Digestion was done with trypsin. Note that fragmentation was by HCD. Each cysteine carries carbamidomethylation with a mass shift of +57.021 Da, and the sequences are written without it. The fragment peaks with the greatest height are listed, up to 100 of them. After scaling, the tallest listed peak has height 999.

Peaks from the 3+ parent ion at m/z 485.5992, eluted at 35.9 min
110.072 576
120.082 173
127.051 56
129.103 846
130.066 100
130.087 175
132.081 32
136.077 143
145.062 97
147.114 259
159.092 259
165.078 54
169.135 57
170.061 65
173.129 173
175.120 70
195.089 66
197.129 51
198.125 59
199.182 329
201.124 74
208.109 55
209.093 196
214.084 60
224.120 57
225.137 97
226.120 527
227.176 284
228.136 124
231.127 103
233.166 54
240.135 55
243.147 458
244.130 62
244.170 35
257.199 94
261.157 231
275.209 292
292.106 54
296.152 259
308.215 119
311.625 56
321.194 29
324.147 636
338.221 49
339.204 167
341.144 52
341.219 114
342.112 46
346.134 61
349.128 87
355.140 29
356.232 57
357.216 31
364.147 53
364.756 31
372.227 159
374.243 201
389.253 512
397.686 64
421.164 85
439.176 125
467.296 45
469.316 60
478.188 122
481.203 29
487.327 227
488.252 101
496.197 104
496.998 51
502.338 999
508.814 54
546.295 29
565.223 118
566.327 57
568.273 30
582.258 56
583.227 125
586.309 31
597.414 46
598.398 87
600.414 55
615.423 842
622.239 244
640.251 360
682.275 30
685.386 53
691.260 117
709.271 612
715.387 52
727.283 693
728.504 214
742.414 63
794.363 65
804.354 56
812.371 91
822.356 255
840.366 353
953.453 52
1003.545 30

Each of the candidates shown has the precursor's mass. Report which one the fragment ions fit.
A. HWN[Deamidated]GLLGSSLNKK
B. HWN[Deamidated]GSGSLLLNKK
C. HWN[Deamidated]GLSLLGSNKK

B. Matched b and y ions stand at 10 for A, 19 for B and 8 for C.

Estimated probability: 0.99
Peak assignments: {"imm H": 110.072, "GS-H2O internal": 127.051, "y1-H2O": 129.103, "y1-NH3": 130.087, "GS internal": 145.062, "y1": 147.114, "imm W": 159.092, "SL-CO internal": 173.129, "LL-CO internal": 199.182, "SL internal": 201.124, "LL internal": 227.176, "LN internal": 228.136, "NK internal": 243.147, "y2-H2O": 257.199, "y2": 275.209, "a2": 296.152, "y5++": 308.215, "b6-H2O++": 311.625, "b2": 324.147, "LLN internal": 341.219, "b7-H2O++": 355.140, "LNK internal": 356.232, "b7++": 364.147, "y6++": 364.756, "y3-NH3": 372.227, "y3": 389.253, "b3-H2O": 421.164, "b3": 439.176, "LLNK internal": 469.316, "b4-H2O": 478.188, "b4": 496.197, "y4": 502.338, "y10++": 508.814, "b5-H2O": 565.223, "y11++": 566.327, "b5": 583.227, "y5-NH3": 598.398, "y5": 615.423, "b6-H2O": 622.239, "b6": 640.251, "b7-H2O": 709.271, "b7": 727.283, "y6": 728.504, "a8": 812.371, "b8-H2O": 822.356, "b8": 840.366, "b9": 953.453}